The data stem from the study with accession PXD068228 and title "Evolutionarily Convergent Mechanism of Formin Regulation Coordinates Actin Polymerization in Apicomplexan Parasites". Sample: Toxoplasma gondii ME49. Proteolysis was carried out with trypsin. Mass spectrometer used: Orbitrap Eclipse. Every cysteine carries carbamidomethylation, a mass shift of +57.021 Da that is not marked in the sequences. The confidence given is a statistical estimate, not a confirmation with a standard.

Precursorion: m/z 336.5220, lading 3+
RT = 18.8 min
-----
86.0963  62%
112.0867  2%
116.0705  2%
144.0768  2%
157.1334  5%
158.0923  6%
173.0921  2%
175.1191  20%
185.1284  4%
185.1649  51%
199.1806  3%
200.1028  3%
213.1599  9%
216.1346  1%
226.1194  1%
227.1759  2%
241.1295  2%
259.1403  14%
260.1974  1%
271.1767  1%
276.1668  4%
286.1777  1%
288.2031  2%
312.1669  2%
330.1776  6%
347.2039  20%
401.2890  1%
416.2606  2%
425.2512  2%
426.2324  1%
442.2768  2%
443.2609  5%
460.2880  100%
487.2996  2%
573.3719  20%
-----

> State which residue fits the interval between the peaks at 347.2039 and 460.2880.
gap=113.0841; residue=leucine or isoleucine (L/I); residue mass=113.0841

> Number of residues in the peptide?
9 residues long.

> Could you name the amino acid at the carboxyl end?
R, that is, arginine.

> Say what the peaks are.
- 175.1191: y(1)
- 276.1668: y(2)
- 347.2039: y(3)
- 460.2880: y(4)
- 158.0923: y(1)-NH3
- 259.1403: y(2)-NH3
- 330.1776: y(3)-NH3
- 442.2768: y(4)-H2O
- 443.2609: y(4)-NH3
- 157.1334: int(LA-CO)
- 173.0921: int(AT)
- 185.1284: int(LA)
- 286.1777: int(LAT)
- 86.0963: immonium L/I
- 112.0867: immonium R-NH3

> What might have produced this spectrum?
1) TSYVPLATR | very likely, 95%

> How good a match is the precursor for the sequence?
The calculated value is m/z 336.5222, and the resulting error is -0.6 ppm.

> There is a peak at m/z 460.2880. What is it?
m/z 460.2880 = y(4); the last 4 residues (LATR), charge 1+.